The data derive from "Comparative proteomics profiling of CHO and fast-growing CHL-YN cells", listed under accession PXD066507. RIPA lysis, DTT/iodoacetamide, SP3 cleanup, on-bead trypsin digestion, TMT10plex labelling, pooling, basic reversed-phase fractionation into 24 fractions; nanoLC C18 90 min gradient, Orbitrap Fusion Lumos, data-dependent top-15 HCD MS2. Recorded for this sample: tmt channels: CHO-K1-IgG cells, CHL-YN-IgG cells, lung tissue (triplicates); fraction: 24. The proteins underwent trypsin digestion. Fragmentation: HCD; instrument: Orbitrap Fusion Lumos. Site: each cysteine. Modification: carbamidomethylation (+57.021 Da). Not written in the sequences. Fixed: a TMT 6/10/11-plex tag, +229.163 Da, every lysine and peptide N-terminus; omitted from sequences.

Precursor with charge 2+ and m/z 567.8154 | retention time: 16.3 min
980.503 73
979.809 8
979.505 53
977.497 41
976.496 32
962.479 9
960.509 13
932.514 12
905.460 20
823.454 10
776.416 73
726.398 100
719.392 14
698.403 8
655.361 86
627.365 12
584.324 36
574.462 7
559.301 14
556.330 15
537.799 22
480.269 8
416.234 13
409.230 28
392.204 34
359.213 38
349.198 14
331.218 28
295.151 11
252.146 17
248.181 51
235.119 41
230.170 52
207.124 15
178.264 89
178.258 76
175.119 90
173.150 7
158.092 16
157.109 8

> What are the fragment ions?
y1 +R at 175.119; y3 +PH at 409.230; y4 +A at 480.269; y7 +PAA at 719.392; y8 +G at 776.416; b1 +E at 359.213; b2 +G at 416.234; b4 +PA at 584.324; b5 +A at 655.361; b6 +A at 726.398; b7 +P at 823.454; b8 +H at 960.509; y1-H2O at 157.109; y1-NH3 at 158.092; y2-NH3 at 295.151; y3-NH3 at 392.204; a1 at 331.218; a4 at 556.330; a5 at 627.365; a6 at 698.403; a8 at 932.514; precursor-NH3^2+ at 559.301; int(PH-CO) at 207.124; int(PH) at 235.119; cleaved tag at 230.170

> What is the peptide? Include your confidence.
EGPAAAPHR [high]

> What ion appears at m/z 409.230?
It is y3 at m/z 409.230: the last 3 residues (PHR), charge 1+.

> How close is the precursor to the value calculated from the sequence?
The m/z calculates to 567.8145, so the error is +1.6 ppm.